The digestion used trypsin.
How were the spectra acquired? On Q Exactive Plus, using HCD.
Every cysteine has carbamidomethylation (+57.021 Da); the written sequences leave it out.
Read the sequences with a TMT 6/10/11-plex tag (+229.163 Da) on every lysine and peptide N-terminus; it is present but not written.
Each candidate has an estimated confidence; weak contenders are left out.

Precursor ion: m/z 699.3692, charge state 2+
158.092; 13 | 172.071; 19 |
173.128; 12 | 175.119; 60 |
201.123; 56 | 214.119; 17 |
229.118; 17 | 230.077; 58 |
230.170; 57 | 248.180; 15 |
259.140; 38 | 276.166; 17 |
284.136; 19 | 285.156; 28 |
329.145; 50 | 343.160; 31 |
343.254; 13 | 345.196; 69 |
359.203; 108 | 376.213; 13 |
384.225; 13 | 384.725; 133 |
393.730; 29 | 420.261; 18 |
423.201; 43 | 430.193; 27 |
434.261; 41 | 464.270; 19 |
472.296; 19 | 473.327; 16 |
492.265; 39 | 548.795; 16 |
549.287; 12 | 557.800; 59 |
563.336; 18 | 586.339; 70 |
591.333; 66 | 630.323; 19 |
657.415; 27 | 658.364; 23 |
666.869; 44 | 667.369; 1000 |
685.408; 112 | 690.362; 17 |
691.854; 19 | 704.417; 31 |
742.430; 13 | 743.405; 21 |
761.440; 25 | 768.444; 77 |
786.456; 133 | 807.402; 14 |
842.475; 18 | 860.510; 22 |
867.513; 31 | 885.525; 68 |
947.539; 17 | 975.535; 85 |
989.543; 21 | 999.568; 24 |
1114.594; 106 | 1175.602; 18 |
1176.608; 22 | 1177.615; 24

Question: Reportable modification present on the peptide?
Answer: The answer is yes: oxidation on M8.

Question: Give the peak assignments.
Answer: [(175.119, "y1 +R"), (276.166, "y2 +T"), (423.201, "y3 +M(+15.99)"), (807.402, "y7"), (345.196, "b1 +D"), (492.265, "b2 +F"), (591.333, "b3 +V"), (704.417, "b4 +L"), (761.440, "b5 +G"), (860.510, "b6 +V"), (975.535, "b7 +D"), (158.092, "y1-NH3"), (259.140, "y2-NH3"), (359.203, "y3-CH4SO"), (630.323, "y6-CH4SO"), (743.405, "y7-CH4SO"), (842.475, "y8-CH4SO"), (989.543, "y9-CH4SO"), (464.270, "a2"), (563.336, "a3"), (947.539, "a7"), (667.369, "p-CH4SO^2"), (690.362, "p-H2O^2"), (230.170, "tag ion")]

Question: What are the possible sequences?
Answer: DFVLGVDM(+15.99)TR
Chance of being right: 99%
Also possible: -